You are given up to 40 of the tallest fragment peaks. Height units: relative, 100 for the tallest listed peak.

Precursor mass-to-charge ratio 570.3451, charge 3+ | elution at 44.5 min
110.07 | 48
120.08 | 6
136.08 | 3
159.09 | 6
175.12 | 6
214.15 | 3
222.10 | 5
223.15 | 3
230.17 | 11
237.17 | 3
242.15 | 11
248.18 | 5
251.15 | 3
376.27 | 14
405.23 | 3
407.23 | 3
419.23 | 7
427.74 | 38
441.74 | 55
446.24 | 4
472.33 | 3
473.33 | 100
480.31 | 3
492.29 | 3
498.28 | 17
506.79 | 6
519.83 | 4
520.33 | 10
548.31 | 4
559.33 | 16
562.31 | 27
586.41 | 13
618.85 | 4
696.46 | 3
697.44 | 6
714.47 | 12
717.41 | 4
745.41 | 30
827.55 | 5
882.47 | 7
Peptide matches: {"[+229.1629]-SELWHIQIPK[+229.1629]": "99%"}
Monoisotopic mass: 1708.0078 Da; Precursor mass error: +3.3 ppm; Intensity explained: 80%; Cleavages seen: 8 of 9; Source protein: Type IV pilus assembly protein PilM (DQK91_13395, A0A6P1ZGK6); Residues: 138-147
Fragment assignments: imm. H 110.07 | imm. W 159.09 | internal IQ-CO 214.15 | internal HI-CO 223.15 | intact tag 230.17 | y2++ 237.17 | internal IQ 242.15 | internal HI 251.15 | y1 376.27 | b5++ 441.74 | b2 446.24 | y2 473.33 | internal HIQI 492.29 | b6++ 498.28 | b3 559.33 | b7++ 562.31 | y3 586.41 | b8++ 618.85 | y4-H2O 696.46 | y4-NH3 697.44 | y4 714.47 | a4 717.41 | b4 745.41 | y5 827.55 | b5 882.47

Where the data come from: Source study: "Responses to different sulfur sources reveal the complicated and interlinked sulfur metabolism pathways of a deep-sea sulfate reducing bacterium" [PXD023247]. The material is from Oceanidesulfovibrio marinus. Proteolysis: trypsin. Instrument: Q Exactive Plus; fragmentation: HCD.